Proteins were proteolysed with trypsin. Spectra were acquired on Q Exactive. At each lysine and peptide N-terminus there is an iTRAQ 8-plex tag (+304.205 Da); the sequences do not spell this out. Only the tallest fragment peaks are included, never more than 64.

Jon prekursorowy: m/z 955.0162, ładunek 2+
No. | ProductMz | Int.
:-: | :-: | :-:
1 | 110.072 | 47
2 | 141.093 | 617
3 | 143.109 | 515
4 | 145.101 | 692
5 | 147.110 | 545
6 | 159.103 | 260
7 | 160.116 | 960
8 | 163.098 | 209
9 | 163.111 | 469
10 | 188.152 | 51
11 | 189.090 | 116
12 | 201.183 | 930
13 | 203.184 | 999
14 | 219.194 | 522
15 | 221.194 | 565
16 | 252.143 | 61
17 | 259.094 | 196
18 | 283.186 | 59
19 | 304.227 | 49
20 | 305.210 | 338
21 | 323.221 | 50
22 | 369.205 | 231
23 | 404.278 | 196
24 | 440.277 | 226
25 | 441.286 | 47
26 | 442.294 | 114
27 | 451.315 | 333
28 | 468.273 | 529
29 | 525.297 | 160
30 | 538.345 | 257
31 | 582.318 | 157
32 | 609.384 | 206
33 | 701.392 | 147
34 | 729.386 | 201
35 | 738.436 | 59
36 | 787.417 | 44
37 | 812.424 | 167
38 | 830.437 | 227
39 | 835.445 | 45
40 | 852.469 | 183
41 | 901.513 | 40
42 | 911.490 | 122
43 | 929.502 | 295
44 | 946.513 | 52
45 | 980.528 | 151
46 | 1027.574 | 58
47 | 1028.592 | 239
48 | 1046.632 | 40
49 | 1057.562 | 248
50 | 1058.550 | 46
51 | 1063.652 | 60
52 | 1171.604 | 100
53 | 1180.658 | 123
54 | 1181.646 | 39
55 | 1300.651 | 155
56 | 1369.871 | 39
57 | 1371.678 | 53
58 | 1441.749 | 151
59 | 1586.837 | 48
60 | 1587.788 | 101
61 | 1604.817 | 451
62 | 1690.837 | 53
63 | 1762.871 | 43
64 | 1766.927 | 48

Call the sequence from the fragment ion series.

Taking the precursor at m/z 955.0162 with its charge of 2+, we get a neutral mass of 1908.018 Da.

Series: y; read from: C-terminus; start: water plus a proton (19.018):
y1 451.315: +432.297 = K(+304.21)
y2 538.345: +87.030 = S
y3 609.384: +71.039 = A
y4 738.436: +129.052 = E
y5 852.469: +114.033 = N
y6 980.528: +128.059 = Q
y8 1180.658: +200.130 = maybe L/I + S, or T + V; order not shown
Interval from the last y ion to the full peptide (MH+): 728.37 = a gap (residues unknown)

Start at 1.007 (a proton) and follow the b series from the N-terminus:
b1 468.273: +467.266 = Y with the terminal +304.21
b2 525.297: +57.024 = G
b3 582.318: +57.021 = G
b4 729.386: +147.068 = F
b5 830.437: +101.051 = T
b6 929.502: +99.065 = V
b7 1057.562: +128.060 = Q
b8 1171.604: +114.042 = N
b9 1300.651: +129.047 = E
b10 1371.678: +71.027 = A
Mass difference, last b ion to MH+ minus H2O: 519.34 = maybe K(+304.21) + S; order not shown

The matched sequence, YGGFTVQNEASK, has a theoretical mass of 1908.020 Da.

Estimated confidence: 99%
Interpreted peaks: 468.273 b1, 305.210 cleaved tag, 451.315 y1, 929.502 b6, 538.345 y2, 1057.562 b7, 830.437 b5, 440.277 a1, 609.384 y3, 729.386 b4, 852.469 y5, 812.424 b5-H2O, 525.297 b2, 582.318 b3, 1300.651 b9, 980.528 y6, 1441.749 y11, 701.392 a4, 1180.658 y8, 911.490 b6-H2O, 1171.604 b8, 738.436 y4, 1371.678 b10, 946.513 parent-NH3++, 835.445 y5-NH3